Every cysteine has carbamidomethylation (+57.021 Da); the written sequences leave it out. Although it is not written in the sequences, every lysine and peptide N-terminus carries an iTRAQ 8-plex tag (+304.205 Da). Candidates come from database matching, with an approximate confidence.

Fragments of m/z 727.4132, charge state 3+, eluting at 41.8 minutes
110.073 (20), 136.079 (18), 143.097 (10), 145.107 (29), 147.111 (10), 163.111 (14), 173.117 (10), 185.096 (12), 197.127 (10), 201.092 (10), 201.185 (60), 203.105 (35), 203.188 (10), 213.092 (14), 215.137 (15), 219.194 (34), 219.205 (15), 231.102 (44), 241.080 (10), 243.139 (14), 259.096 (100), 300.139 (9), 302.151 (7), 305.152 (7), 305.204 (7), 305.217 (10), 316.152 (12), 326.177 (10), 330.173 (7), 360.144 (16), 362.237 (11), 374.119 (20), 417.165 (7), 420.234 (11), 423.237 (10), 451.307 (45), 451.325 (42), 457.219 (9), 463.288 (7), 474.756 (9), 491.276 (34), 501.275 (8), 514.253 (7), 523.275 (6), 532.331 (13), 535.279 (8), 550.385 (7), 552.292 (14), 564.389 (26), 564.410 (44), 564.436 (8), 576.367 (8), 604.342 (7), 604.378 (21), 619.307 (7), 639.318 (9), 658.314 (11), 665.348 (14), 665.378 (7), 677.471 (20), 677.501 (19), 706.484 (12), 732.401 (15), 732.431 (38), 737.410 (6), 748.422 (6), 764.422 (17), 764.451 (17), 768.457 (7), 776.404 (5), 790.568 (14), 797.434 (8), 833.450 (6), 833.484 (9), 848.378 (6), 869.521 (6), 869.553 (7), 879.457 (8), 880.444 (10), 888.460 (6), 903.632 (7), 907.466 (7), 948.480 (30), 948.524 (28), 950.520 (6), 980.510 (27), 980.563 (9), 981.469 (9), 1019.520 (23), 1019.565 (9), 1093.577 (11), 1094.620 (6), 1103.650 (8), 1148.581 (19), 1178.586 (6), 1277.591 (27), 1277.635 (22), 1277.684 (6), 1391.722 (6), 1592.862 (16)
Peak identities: y(1) +K = 451.325, y(2) +I = 564.410, y(3) +I = 677.501, y(4) +L = 790.568, b(1) +G = 362.237, b(2) +E = 491.276, b(4) +IQ = 732.431, b(5) +T = 833.484, b(6) +D = 948.480, b(7) +A = 1019.520, b(8) +E = 1148.581, b(9) +E = 1277.635, a(2) = 463.288, a(3) = 576.367, cleaved tag = 305.217
Suggested sequence: GEIQTDAEELLIIK, 0.99
Modified residues: only the fixed ones | Mass error: -17.6 ppm | Explained intensity: 22% | Precursor neutral mass: 2179.218 Da

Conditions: In terms of species, the sample is from Arachis hypogaea. The enzyme used for digestion was trypsin. Instrument of acquisition: TripleTOF 5600.